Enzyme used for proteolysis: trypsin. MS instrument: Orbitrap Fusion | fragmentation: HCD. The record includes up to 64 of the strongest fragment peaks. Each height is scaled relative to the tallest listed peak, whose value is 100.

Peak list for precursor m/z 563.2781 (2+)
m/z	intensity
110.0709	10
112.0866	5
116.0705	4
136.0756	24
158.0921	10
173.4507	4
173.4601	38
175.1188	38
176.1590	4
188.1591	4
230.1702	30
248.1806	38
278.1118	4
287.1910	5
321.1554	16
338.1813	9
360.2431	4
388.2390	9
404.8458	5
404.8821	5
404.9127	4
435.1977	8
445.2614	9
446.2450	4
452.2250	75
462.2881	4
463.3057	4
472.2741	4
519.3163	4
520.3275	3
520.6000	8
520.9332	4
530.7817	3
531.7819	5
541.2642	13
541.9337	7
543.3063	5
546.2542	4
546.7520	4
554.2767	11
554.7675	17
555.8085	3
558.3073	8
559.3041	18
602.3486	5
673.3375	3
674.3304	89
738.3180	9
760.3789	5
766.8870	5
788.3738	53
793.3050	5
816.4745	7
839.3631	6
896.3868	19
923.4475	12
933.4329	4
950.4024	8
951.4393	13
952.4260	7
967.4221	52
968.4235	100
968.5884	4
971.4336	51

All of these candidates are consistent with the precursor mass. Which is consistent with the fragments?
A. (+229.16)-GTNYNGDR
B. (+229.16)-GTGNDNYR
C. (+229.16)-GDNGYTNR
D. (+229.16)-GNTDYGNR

B
Match counts for b and y ions: 6 for A, 12 for B, 4 for C and 4 for D.

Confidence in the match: secure
Ion assignments:
* 112.09 = immonium R-NH3
* 136.08 = immonium Y
* 158.09 = y1-NH3
* 175.12 = y1
* 230.17 = whole tag
* 278.11 = int(NY)
* 287.19 = b1
* 321.16 = y2-NH3
* 338.18 = y2
* 360.24 = a2
* 388.24 = b2
* 435.20 = y3-NH3
* 445.26 = b3
* 452.23 = y3
* 554.28 = p-H2O^2
* 554.77 = p-NH3^2
* 559.30 = b4
* 674.33 = b5
* 738.32 = y6
* 760.38 = a6
* 788.37 = b6
* 839.36 = y7
* 923.45 = a7
* 933.43 = b7-H2O
* 951.44 = b7